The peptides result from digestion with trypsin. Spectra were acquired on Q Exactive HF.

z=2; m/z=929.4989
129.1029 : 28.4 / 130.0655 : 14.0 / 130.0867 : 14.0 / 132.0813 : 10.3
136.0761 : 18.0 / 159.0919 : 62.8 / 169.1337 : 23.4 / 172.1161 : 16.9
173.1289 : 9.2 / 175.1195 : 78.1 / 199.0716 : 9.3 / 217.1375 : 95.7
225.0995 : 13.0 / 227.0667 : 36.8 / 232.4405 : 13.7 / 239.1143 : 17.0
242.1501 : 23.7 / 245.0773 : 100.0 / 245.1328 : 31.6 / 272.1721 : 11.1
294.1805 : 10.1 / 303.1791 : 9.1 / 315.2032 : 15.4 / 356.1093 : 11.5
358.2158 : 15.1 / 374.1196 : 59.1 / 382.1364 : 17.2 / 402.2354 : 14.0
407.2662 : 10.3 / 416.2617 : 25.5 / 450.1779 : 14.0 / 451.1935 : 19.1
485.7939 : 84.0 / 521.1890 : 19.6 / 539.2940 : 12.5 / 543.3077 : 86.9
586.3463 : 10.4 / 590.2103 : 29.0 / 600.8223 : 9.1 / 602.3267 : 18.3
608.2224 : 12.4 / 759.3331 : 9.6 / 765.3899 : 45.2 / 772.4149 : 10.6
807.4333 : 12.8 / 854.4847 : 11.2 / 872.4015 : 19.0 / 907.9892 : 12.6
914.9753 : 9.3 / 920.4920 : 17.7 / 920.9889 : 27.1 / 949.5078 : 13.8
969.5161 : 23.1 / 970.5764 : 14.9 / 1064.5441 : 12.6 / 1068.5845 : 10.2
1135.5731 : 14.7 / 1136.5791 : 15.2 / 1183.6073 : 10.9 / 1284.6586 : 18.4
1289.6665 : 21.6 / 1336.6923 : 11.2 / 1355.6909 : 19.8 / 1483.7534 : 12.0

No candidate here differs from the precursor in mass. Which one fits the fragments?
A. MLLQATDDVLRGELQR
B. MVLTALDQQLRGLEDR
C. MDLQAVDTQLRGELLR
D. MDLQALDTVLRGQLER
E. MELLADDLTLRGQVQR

Option A. Count the b and y ions that match: 11 for A, 1 for B, 1 for C, 4 for D and 2 for E.

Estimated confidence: 0.99
Assigned peaks: 175.12 y1+, 303.18 y2+, 416.26 y3+, 602.33 y5+, 970.58 y8+, 485.79 y8++, 543.31 y9++, 600.82 y10++, 807.43 y14++, 245.13 b2+, 358.22 b3+, 854.48 y7-NH3+, 1068.58 y9-NH3+, 1183.61 y10-NH3+, 1284.66 y11-NH3+, 1355.69 y12-NH3+, 1483.75 y13-NH3+, 217.14 a2+, 920.49 p-H2O++, 920.99 p-NH3++, 242.15 LQ internal